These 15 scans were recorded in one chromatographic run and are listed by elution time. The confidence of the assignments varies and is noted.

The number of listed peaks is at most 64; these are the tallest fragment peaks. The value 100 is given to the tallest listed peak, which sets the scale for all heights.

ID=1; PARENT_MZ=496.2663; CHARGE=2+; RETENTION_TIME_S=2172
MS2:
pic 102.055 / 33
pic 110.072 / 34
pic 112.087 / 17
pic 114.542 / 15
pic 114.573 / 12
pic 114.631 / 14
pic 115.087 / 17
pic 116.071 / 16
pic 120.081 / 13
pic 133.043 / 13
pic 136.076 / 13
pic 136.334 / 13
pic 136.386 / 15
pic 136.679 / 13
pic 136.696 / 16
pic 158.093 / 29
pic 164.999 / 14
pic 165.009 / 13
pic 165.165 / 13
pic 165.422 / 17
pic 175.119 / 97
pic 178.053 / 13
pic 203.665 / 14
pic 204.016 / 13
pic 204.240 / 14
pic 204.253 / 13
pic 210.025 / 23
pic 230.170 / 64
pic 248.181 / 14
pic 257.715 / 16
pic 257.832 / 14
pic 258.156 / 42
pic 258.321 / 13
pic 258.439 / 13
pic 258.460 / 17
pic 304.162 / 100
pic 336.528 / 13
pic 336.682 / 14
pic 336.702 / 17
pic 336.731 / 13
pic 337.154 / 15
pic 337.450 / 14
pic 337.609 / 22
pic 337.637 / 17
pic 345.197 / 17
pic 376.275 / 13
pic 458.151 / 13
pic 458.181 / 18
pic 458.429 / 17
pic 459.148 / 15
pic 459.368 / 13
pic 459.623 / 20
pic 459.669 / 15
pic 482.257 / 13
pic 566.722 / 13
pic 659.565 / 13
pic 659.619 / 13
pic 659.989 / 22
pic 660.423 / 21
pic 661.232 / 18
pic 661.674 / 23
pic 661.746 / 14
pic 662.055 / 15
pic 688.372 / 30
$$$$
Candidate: not identified

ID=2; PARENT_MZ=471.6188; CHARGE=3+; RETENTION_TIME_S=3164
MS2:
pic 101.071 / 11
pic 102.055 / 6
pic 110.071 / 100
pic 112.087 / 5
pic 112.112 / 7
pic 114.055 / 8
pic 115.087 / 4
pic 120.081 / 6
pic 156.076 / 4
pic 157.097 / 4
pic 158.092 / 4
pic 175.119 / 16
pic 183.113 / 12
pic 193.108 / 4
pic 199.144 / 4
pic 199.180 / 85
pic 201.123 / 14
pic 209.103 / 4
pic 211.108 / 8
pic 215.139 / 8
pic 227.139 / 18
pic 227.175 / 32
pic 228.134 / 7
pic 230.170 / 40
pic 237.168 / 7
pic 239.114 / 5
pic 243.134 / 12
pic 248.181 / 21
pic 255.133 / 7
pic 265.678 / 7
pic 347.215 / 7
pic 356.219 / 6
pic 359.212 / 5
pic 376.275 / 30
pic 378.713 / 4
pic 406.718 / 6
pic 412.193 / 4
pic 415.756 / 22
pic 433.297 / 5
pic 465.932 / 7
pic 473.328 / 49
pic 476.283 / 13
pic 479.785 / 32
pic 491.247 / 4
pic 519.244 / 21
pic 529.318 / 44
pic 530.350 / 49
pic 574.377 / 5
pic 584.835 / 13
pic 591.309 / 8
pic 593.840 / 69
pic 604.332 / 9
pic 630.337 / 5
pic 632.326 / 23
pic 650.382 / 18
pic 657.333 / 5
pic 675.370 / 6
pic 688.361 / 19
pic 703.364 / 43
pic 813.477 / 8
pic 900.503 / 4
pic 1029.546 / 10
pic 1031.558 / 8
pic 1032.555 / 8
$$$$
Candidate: unknown

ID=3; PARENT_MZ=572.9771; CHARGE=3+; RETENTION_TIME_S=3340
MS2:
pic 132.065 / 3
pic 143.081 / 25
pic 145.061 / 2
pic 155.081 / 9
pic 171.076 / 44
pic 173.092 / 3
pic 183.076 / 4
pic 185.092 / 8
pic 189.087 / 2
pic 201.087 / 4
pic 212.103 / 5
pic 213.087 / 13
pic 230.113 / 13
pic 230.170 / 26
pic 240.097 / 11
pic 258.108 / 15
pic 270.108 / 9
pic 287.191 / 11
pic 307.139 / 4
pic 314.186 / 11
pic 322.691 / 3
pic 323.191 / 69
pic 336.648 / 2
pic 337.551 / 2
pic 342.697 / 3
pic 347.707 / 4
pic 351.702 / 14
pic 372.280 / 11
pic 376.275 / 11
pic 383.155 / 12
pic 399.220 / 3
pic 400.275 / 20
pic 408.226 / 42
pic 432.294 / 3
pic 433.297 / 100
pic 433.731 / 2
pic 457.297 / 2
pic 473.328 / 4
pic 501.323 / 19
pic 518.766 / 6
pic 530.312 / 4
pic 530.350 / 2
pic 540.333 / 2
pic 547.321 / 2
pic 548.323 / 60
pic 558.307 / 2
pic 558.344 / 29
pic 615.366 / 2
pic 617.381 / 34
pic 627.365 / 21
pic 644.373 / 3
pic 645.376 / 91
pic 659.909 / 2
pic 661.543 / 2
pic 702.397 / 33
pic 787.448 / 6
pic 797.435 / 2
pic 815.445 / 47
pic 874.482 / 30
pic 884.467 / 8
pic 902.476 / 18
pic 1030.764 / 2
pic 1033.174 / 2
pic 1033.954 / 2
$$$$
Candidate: no peptide assigned

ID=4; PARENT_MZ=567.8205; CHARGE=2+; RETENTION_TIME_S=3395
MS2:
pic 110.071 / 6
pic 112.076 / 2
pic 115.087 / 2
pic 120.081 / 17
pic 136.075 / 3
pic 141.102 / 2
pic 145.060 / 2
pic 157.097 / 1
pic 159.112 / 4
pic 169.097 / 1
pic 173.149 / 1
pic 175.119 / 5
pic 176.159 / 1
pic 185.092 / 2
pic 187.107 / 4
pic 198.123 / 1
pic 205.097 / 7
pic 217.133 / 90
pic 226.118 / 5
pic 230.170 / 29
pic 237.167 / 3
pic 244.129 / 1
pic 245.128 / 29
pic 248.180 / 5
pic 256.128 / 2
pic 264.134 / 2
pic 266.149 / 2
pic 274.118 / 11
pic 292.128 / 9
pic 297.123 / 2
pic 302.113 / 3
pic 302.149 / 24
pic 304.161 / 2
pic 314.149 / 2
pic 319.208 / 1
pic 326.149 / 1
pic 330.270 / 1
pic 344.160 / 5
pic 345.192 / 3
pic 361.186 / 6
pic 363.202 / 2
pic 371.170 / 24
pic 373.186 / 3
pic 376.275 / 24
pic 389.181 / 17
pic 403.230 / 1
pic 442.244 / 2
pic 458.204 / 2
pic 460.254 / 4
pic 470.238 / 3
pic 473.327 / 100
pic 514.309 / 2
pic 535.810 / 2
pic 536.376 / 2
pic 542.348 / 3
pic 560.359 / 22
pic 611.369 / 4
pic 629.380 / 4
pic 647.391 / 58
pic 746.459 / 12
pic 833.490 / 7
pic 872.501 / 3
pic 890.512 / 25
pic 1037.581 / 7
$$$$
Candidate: [+42.0106]-GQLFSSPK[+229.1629] (uncertain)
Peak labels: 473.327 is y2; 647.391 is y4; 230.170 is whole tag; 890.512 is y6-NH3; 376.275 is y1; 560.359 is y3; 120.081 is imm. F; 629.380 is y4-H2O; 470.238 is b4-H2O; 542.348 is y3-H2O; 185.092 is internal SP; 157.097 is internal SP-CO

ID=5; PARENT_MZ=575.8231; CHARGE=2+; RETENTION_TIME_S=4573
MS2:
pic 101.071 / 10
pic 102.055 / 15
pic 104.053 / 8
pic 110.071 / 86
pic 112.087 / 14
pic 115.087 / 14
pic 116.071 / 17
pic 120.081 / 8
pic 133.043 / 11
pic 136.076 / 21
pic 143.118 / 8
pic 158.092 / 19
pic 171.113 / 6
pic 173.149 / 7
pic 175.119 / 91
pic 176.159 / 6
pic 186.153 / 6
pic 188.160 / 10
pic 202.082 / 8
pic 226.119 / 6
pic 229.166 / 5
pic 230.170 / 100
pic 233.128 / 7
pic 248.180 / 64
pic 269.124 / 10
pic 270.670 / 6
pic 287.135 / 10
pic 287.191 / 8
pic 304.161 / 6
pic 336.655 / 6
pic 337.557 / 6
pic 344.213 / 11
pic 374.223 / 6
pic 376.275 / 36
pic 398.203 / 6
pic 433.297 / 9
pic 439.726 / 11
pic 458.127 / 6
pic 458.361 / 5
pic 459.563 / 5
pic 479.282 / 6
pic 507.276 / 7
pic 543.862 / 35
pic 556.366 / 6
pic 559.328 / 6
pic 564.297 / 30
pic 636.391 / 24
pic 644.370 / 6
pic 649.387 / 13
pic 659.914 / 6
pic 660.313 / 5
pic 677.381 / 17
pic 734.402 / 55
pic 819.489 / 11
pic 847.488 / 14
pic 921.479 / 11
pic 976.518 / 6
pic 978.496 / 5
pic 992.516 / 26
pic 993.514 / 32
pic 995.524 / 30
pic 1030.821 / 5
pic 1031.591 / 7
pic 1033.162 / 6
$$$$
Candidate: unidentified

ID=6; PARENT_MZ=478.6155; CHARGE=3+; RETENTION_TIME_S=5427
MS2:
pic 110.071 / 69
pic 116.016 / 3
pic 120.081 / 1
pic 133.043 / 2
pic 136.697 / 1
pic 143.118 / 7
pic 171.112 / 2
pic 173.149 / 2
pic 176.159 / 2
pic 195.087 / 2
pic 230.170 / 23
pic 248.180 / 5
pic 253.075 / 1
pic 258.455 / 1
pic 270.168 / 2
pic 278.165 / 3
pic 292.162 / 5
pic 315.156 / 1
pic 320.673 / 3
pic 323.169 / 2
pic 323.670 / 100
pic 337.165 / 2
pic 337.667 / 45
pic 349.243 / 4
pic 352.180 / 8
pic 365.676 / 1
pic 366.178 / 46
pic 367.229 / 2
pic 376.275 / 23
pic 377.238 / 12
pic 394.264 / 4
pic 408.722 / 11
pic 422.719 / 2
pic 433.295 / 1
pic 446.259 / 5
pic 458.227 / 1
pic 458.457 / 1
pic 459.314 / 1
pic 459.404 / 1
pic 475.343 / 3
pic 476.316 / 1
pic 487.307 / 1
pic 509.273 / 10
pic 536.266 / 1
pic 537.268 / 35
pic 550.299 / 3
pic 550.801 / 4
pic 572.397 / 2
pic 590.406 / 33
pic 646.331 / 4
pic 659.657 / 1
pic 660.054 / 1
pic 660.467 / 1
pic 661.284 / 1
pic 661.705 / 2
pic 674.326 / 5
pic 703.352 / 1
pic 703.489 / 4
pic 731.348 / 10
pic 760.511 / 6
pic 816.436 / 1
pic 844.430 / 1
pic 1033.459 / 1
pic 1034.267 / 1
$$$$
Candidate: [+229.1629]-FC[+57.0215]HGILTK[+229.1629] (secure)
Formula: C60[13C]8H110N14[15N]2O15S | Precursor mass error: -1.4 ppm | Taxon: Mus musculus
Peak labels: 110.071 is imm. H; 366.178 is b4^2; 337.667 is b3^2; 537.268 is b2; 590.406 is y3; 230.170 is whole tag; 376.275 is y1; 377.238 is b1; 509.273 is a2; 731.348 is b4; 143.118 is internal GI-CO; 760.511 is y5; 674.326 is b3; 703.489 is y4; 349.243 is a1; 646.331 is a3; 572.397 is y3-H2O; 171.112 is internal GI; 195.087 is internal HG; 422.719 is b5^2; 133.043 is imm. C(cam); 459.314 is y2-H2O; 844.430 is b5; 703.352 is a4; 120.081 is imm. F; 816.436 is a5

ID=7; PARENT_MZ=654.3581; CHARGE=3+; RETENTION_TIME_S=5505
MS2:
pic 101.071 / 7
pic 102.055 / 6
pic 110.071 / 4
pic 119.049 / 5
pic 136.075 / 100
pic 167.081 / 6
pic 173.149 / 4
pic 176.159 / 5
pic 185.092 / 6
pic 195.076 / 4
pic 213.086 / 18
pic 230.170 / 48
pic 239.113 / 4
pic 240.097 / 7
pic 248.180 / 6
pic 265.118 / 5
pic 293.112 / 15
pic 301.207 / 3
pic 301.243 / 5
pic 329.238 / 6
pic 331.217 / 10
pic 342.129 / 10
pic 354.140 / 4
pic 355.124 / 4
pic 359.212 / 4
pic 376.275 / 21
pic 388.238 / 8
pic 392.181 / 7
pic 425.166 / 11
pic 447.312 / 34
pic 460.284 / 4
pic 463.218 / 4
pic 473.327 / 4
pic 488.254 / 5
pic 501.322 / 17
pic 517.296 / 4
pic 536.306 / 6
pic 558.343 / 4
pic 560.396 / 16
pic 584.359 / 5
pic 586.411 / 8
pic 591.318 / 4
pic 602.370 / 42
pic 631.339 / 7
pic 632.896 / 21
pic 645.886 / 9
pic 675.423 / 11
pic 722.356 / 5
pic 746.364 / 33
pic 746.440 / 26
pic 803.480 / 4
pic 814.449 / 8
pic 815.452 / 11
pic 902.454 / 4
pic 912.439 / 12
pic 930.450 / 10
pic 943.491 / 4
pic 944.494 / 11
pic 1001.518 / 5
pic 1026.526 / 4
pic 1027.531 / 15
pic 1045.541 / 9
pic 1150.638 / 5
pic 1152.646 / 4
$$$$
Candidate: no confident match

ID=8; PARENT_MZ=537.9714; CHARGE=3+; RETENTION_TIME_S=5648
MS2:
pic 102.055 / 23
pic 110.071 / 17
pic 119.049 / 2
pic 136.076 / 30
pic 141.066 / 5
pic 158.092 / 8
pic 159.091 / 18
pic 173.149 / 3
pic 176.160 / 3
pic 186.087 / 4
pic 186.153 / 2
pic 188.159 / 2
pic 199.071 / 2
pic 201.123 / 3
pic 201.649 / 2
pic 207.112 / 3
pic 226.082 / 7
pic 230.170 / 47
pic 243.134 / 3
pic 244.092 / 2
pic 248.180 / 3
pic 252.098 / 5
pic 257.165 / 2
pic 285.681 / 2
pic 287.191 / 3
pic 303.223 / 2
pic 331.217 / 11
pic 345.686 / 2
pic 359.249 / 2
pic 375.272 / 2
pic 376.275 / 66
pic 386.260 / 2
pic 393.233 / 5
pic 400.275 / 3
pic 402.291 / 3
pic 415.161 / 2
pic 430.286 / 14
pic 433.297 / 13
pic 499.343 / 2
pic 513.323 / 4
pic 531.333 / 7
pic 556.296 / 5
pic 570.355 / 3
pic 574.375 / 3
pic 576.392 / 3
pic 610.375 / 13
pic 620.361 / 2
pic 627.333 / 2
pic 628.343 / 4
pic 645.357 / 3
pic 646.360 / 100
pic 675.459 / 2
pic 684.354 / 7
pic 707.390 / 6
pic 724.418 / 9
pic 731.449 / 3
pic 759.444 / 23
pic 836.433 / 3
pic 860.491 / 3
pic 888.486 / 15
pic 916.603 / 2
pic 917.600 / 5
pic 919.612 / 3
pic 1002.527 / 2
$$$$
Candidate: [+229.1629]-TVTDLENAYK[+229.1629] (secure)
Formula: C66[13C]8H120N14[15N]2O23 | Precursor mass error: +0.1 ppm | Taxon: Mus musculus
Peak labels: 646.360 is b4; 376.275 is y1; 230.170 is whole tag; 136.076 is imm. Y; 759.444 is b5; 102.055 is imm. E; 888.486 is b6; 430.286 is b2; 610.375 is y3; 331.217 is b1; 724.418 is y4; 158.092 is internal NA-CO; 226.082 is internal EN-H2O; 531.333 is b3; 707.390 is y4-NH3; 513.323 is b3-H2O; 186.087 is internal NA; 243.134 is internal LE; 201.123 is internal VT; 731.449 is a5; 402.291 is a2; 860.491 is a6; 836.433 is y5-NH3; 1002.527 is b7; 244.092 is internal EN; 303.223 is a1; 359.249 is y1-NH3

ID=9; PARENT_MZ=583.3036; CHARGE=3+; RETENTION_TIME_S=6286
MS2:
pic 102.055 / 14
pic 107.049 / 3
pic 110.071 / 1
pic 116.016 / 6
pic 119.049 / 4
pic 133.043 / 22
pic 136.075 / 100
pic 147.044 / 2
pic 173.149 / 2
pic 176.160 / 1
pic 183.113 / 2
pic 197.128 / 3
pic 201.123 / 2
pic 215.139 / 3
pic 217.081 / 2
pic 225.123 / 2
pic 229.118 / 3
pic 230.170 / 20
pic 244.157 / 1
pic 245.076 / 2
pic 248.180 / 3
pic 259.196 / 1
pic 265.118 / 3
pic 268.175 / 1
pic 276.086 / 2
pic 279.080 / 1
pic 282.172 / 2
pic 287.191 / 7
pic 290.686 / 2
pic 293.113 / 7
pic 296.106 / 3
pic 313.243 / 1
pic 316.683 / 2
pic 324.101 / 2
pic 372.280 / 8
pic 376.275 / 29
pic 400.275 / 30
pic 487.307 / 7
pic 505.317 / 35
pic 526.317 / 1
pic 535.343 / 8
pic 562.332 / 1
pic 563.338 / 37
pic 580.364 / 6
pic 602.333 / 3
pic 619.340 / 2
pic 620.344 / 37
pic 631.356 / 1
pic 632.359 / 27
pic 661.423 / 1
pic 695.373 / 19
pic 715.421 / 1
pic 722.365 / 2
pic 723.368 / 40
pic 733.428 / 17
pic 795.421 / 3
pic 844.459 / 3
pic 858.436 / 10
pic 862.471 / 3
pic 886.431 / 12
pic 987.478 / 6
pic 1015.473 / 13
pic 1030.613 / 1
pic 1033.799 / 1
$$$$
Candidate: unassigned

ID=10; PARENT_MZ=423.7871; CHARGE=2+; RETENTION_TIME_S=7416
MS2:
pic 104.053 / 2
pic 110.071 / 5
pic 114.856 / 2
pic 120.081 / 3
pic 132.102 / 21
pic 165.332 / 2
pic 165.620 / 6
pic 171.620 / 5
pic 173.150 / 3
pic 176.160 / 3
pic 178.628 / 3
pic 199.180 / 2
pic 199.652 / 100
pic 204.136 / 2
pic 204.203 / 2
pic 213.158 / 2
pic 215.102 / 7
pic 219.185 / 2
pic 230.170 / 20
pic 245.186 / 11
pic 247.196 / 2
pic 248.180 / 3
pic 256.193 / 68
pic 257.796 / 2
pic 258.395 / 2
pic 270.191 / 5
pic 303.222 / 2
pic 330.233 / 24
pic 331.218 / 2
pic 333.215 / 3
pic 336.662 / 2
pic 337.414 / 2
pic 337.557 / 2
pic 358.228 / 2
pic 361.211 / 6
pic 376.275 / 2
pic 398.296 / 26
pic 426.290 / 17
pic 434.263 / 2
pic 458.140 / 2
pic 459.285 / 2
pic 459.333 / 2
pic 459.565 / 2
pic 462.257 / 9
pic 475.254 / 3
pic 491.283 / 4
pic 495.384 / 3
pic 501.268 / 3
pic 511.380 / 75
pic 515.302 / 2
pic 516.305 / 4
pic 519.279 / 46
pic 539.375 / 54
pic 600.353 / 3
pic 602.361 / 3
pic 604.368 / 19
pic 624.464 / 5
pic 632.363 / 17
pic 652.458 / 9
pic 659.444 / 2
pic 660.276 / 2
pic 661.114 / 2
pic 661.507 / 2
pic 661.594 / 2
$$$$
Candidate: not identified

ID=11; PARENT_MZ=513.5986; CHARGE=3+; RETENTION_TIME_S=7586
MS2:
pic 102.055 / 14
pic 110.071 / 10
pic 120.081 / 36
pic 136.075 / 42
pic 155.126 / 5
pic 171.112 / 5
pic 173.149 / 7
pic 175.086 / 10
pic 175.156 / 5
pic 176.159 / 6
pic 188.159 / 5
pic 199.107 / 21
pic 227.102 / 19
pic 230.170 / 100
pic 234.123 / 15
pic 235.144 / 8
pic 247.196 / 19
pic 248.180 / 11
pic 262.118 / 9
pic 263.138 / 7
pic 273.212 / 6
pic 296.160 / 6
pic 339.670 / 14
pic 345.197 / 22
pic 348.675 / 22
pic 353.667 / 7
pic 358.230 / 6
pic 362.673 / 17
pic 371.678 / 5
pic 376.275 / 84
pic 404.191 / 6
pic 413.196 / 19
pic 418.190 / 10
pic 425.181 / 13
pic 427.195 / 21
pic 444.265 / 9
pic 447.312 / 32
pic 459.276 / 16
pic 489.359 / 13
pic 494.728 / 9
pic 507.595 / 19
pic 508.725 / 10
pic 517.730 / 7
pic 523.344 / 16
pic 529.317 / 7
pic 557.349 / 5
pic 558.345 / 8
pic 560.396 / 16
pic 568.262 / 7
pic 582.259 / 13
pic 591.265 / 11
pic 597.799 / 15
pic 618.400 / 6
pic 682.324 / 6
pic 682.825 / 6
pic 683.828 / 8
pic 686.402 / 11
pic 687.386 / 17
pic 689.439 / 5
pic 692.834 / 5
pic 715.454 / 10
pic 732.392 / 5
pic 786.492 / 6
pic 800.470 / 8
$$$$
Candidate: unidentified

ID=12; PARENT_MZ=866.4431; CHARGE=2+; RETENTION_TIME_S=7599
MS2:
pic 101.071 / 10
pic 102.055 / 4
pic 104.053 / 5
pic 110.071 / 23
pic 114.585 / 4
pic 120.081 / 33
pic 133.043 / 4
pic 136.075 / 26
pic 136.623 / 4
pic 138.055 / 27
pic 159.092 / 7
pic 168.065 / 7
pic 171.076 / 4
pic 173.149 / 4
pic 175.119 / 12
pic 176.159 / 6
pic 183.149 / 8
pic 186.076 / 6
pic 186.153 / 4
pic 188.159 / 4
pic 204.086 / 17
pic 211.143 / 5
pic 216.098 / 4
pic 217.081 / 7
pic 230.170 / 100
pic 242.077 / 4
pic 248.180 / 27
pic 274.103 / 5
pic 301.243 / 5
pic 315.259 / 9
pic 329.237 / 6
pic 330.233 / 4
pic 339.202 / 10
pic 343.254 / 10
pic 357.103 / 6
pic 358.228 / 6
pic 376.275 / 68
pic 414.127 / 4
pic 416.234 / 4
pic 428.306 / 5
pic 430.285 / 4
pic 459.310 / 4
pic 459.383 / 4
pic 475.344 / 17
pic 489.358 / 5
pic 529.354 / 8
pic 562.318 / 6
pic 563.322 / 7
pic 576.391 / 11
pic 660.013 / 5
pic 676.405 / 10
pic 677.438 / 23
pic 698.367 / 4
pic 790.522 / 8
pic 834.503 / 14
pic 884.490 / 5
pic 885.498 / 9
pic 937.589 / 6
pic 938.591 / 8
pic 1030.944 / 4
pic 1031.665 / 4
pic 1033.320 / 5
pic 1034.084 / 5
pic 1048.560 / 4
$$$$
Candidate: unidentified

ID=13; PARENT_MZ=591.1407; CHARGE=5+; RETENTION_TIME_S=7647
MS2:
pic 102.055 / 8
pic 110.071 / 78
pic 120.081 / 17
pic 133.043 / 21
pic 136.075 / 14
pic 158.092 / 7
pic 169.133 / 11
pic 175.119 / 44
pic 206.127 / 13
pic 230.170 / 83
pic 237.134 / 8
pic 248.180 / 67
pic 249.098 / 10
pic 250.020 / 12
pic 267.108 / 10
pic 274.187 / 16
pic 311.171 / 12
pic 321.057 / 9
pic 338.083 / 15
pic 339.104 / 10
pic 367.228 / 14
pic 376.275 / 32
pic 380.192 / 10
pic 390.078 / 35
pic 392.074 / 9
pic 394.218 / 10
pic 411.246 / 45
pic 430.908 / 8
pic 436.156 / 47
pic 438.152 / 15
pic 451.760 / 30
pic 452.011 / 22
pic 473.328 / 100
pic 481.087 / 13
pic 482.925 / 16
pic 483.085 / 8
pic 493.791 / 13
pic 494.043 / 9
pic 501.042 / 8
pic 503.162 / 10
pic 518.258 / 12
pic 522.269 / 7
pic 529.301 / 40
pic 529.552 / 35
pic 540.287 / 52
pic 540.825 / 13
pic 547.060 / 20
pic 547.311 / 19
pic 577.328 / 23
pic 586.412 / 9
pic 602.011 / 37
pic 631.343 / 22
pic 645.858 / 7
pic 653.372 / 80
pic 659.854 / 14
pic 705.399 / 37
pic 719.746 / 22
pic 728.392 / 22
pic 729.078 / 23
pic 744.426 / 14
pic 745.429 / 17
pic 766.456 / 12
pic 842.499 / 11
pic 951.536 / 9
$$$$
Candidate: not identified

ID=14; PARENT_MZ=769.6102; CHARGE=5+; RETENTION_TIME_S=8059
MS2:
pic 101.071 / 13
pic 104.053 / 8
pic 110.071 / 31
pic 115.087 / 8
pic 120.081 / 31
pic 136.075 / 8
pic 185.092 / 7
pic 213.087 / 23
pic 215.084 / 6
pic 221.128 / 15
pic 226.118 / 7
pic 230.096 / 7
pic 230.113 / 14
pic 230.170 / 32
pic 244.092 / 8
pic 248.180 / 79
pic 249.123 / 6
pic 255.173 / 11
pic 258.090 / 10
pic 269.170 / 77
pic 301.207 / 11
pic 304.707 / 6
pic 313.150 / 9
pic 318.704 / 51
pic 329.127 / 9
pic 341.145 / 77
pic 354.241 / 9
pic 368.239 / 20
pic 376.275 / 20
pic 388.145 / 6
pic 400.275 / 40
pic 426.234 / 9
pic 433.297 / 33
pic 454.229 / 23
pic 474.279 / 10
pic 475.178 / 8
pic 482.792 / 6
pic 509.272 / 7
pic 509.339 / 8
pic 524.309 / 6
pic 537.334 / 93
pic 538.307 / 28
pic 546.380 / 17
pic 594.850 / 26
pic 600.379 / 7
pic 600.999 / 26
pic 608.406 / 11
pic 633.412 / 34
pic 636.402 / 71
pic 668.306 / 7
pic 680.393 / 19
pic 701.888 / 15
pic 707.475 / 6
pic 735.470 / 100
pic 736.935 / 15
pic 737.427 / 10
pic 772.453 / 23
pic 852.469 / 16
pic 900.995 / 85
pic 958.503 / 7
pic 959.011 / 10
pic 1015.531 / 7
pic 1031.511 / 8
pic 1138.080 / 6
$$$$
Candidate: unknown

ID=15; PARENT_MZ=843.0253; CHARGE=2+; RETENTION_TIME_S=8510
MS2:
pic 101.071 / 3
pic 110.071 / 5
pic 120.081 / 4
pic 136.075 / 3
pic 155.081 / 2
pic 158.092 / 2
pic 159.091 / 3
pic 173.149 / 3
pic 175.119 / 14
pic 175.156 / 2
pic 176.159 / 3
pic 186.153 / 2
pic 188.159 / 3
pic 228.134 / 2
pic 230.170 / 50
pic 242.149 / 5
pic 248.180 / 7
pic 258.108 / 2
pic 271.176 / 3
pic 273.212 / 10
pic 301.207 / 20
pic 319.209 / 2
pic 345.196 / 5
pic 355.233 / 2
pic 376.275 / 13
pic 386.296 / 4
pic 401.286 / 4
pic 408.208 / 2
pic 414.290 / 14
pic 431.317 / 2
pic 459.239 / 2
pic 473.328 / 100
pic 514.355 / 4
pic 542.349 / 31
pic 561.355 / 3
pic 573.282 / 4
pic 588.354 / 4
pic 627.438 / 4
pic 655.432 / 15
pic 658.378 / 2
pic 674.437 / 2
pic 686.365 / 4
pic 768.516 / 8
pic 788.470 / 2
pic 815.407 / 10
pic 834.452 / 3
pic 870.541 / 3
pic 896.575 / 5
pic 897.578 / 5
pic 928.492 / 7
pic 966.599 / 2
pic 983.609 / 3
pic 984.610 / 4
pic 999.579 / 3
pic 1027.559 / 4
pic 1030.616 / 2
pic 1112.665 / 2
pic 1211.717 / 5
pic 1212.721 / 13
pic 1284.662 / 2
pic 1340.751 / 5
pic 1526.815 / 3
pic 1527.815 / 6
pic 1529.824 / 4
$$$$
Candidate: [+229.1629]-ALQILQSIDPK[+229.1629] isolated at M+1 (probable)
Formula: C71[13C]8H136N16[15N]2O21
Peak labels: 473.328 is y2; 230.170 is whole tag; 542.349 is b3; 301.207 is b1; 655.432 is b4; 414.290 is b2; 376.275 is y1; 1212.721 is b9+i; 273.212 is a1; 768.516 is b5; 897.578 is b6+i; 896.575 is b6; 1211.717 is b9; 242.149 is internal LQ; 514.355 is a3; 627.438 is a4; 386.296 is a2; 984.610 is b7+i; 588.354 is y3; 101.071 is imm. Q; 983.609 is b7; 355.233 is internal LQI; 788.470 is y5

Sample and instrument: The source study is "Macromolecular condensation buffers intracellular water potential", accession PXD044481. Sampled organism(s): Mus musculus. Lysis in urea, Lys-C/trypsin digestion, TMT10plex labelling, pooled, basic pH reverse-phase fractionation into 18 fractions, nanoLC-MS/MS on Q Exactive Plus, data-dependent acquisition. Digestion: trypsin. Precursors were fragmented using HCD.